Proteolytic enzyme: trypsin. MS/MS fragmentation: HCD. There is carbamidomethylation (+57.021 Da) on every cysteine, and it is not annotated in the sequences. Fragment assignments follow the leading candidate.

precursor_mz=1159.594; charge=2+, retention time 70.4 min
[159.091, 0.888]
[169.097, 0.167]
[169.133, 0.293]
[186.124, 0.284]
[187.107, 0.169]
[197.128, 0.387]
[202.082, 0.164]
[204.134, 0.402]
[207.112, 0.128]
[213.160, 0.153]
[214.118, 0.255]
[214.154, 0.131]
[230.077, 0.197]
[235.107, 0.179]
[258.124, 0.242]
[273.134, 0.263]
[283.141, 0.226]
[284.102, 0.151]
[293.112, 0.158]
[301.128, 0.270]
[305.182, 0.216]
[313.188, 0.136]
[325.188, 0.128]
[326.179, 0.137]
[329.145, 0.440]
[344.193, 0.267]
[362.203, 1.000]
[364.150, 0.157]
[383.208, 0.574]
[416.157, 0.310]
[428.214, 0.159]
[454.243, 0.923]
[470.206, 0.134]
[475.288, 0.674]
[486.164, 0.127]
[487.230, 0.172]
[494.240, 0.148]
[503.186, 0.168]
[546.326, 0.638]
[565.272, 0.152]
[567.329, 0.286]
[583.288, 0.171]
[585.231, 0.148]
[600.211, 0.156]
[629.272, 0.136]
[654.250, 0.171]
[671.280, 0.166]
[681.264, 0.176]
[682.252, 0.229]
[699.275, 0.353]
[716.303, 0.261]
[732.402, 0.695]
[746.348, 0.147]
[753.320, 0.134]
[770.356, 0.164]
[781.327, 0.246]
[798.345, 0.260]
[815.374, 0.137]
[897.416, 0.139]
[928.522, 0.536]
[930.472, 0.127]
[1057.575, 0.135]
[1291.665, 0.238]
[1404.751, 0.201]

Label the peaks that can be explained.
y2 = 204.134; y3 = 305.182; y4 = 362.203; y5 = 475.288; y6 = 546.326; y7 = 732.402; y9 = 928.522; y10 = 1057.575; y12 = 1291.665; y13 = 1404.751; b2 = 187.107; b4 = 487.230; b6 = 716.303; b7 = 815.374; y2-H2O = 186.124; y4-H2O = 344.193; b2-H2O = 169.097; b3-H2O = 283.141; b4-NH3 = 470.206; b5-NH3 = 585.231; b6-NH3 = 699.275; b7-NH3 = 798.345; b8-NH3 = 897.416; int. PV-CO = 169.133; int. PV = 197.128; int. SN = 202.082; int. AY-CO = 207.112; int. VL = 213.160; int. NV = 214.118; int. DN = 230.077; int. AY = 235.107; int. WA = 258.124; int. NW-CO = 273.134; int. YE = 293.112; int. NW = 301.128; int. NVV = 313.188; int. DNV = 329.145; int. AYE = 364.150; int. PVW = 383.208; int. NWD = 416.157; int. DNVV = 428.214; int. PVWA = 454.243; int. SNWD = 503.186; int. PVWAI = 567.329; Imm-W = 159.091

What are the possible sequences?
* VSNWDNVVLAYEPVWAIGTGK - 99%